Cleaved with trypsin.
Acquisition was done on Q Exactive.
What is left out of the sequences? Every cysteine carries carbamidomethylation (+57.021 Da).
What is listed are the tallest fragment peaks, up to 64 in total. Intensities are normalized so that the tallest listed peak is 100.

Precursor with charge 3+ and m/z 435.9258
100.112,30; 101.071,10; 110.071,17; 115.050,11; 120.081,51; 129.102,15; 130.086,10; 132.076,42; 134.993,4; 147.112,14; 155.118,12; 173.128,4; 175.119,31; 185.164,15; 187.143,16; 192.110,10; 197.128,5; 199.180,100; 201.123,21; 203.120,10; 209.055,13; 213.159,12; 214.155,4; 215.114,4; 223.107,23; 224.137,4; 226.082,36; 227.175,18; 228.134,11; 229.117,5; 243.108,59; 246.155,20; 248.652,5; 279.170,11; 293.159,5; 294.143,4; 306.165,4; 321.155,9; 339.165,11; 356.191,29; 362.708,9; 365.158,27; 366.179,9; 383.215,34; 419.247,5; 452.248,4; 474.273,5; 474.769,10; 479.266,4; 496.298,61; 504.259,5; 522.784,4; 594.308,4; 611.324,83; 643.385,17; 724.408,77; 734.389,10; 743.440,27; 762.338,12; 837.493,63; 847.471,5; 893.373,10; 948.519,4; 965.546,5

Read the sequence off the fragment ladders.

Since the precursor at m/z 435.9258 has charge 3+, its neutral mass is 1304.756 Da.

y ladder (C-terminus first), start = water + proton (19.018):
y1 175.119: +156.101 = R
y2 246.155: +71.036 = A
y3 383.215: +137.060 = H
y4 496.298: +113.083 = L/I
y5 611.324: +115.026 = D
y6 724.408: +113.084 = L/I
y7 837.493: +113.085 = L/I
y8 965.546: +128.053 = Q
MH+ minus the last y ion: 340.22 = an unassigned stretch

Result: (340.22 Da)QLLDLHAR, incomplete where a mass is shown. L is written for L/I.

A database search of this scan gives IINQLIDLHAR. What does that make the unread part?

The gap of 340.22 is IIN, calculated 340.211.
Its calculated mass is 1304.756 Da, and the precursor gives 1304.756.

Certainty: 99%
Fragment annotation:
- 101.071: imm Q
- 110.071: imm H
- 175.119: y1
- 192.110: y3^2
- 199.180: a2
- 201.123: int(ID-CO)
- 215.114: int(NQ-CO)
- 227.175: b2
- 228.134: int(IN)
- 229.117: int(ID)
- 243.108: int(NQ)
- 246.155: y2
- 248.652: y4^2
- 306.165: y5^2
- 356.191: int(INQ)
- 362.708: y6^2
- 383.215: y3
- 419.247: y7^2
- 452.248: b4-NH3
- 474.273: y8-H2O^2
- 474.769: y8-NH3^2
- 479.266: y4-NH3
- 496.298: y4
- 611.324: y5
- 724.408: y6
- 837.493: y7
- 948.519: y8-NH3
- 965.546: y8